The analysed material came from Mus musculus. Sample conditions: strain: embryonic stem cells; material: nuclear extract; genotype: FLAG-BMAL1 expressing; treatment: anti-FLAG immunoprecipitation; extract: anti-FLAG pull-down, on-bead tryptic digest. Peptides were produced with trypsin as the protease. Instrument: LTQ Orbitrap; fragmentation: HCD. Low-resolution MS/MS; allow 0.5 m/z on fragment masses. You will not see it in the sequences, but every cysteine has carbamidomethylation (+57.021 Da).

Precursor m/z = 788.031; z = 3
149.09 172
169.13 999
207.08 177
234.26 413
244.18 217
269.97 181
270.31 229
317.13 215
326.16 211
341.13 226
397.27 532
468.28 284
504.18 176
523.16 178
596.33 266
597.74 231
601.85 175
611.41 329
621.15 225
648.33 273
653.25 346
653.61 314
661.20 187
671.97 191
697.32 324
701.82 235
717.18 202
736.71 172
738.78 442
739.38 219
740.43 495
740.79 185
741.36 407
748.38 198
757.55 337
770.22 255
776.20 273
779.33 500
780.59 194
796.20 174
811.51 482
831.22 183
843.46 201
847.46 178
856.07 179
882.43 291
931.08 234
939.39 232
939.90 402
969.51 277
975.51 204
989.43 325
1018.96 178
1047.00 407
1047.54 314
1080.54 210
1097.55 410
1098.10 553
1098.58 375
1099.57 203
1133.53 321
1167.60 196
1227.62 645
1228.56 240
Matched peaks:
234.26: y2 +SK
397.27: y3 +Y
468.28: y4 +A
596.33: y6 +GA
653.25: y7 +G
740.43: y8 +S
811.51: y9 +A
882.43: y10 +A
969.51: y11 +S
1227.62: y13 +EE
939.90: y19++
1018.96: y21++ +SA
1047.00: y22++ +G
1097.55: y23++ +T
169.13: b2 +PA
648.33: b7
697.32: b14++
740.79: b15++ +S
1080.54: y12-H2O
270.31: y5++ or b3
1228.56: y13 M+1
Peptide call: PATGSAYGSSQKEESAASGGAAYSK (very strong, 99%)
PTMs: none; Intensity explained: 42%; Backbone bonds with an ion: 15 of 24; Source protein: Thyroid hormone receptor-associated protein 3 (Thrap3, Q569Z6); Residues: 322-346; Peptide ends: one end was not made by the enzyme; Stretches of unproven order: P1-A2, S5-A6, G8-K12, G20-A21, S24-K25